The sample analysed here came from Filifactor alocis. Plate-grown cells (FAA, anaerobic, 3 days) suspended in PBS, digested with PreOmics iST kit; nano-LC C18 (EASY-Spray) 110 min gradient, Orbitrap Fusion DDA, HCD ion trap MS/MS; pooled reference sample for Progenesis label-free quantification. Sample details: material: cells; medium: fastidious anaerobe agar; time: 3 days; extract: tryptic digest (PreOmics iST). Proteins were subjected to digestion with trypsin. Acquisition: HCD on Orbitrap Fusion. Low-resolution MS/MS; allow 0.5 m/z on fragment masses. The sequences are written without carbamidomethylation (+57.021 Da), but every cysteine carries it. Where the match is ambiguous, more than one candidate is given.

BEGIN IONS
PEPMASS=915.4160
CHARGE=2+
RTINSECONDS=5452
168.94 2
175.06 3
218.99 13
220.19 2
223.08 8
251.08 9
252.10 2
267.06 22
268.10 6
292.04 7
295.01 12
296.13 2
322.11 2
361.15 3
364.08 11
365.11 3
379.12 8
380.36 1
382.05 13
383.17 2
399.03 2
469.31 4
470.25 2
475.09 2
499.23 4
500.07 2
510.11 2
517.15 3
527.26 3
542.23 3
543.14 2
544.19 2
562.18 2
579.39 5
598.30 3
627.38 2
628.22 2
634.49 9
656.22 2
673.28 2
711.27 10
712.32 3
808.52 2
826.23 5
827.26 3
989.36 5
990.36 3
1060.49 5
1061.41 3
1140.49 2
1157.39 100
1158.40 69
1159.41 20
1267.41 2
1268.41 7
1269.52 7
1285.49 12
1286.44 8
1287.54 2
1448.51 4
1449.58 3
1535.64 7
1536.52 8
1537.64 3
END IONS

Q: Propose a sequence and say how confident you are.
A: YMSYQPAYDLEFFR
Reliability: almost certain, 99%
Next best: none found

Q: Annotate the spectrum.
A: y1 = 175.06, a2 = 267.06, b2 = 295.01, y2 = 322.11, b3-H2O = 364.08, b3-H2O iso1 = 365.11, b3 = 382.05, b3 iso1 = 383.17, y3 = 469.31, y3 iso1 = 470.25, a4 = 517.15, y9++ = 579.39, y4 = 598.30, y10-H2O++ = 634.49, b5-NH3 = 656.22, y5 = 711.27, y5 iso1 = 712.32, y6 = 826.23, y6 iso1 = 827.26, y7 = 989.36, y7 iso1 = 990.36, y8 = 1060.49, y8 iso1 = 1061.41, y9-NH3 = 1140.49, y9 = 1157.39, y9 iso1 = 1158.40, y10-H2O = 1267.41, y10-NH3 = 1268.41, y10-NH3 iso1 = 1269.52, y10 = 1285.49, y10 iso1 = 1286.44, y11 = 1448.51, y11 iso1 = 1449.58, y12 = 1535.64, y12 iso1 = 1536.52

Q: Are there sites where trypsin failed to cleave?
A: No missed cleavages.

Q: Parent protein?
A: Glutaconyl-CoA decarboxylase subunit alpha (gcdA, D6GTN3), residues 282 to 295.

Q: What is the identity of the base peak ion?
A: The peak at m/z 1157.39 is y9: the last 9 residues (PAYDLEFFR), charge 1+.

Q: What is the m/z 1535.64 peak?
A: Assignment for m/z 1535.64: y12, i.e. the last 12 residues (SYQPAYDLEFFR), charge 1+.